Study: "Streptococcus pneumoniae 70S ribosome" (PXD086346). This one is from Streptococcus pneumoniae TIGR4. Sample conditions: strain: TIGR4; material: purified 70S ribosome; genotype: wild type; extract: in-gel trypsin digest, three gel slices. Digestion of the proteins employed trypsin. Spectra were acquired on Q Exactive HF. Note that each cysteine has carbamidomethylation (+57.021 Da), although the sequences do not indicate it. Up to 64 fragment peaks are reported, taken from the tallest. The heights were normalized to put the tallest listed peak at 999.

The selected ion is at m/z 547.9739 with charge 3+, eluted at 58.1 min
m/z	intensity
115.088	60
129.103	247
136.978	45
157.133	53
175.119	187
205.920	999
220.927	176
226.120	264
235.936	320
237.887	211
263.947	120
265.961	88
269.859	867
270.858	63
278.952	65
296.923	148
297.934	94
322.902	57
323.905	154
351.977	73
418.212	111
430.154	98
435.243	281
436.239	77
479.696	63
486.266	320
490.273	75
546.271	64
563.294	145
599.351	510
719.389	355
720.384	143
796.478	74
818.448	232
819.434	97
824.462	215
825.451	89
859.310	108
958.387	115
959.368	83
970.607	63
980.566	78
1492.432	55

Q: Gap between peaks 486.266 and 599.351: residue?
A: The step is 113.085; leucine or isoleucine (L/I) has residue mass 113.084 and matches it.

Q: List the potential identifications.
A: LRTDLPQVGVQPYR
Est. probability: 99%
Next best: nothing close

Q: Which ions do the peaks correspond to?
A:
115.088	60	?
129.103	247	?
136.978	45	?
157.133	53	?
175.119	187	y1
205.920	999	?
220.927	176	?
226.120	264	?
235.936	320	?
237.887	211	?
263.947	120	?
265.961	88	?
269.859	867	?
270.858	63	?
278.952	65	?
296.923	148	?
297.934	94	?
322.902	57	?
323.905	154	?
351.977	73	?
418.212	111	y3-NH3
430.154	98	?
435.243	281	?
436.239	77	?
479.696	63	?
486.266	320	b4
490.273	75	?
546.271	64	y4-NH3
563.294	145	y4
599.351	510	b5
719.389	355	y6
720.384	143	?
796.478	74	?
818.448	232	y7
819.434	97	?
824.462	215	b7
825.451	89	?
859.310	108	?
958.387	115	?
959.368	83	?
970.607	63	?
980.566	78	b9
1492.432	55	?

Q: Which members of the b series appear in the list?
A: b4, b5, b7 and b9.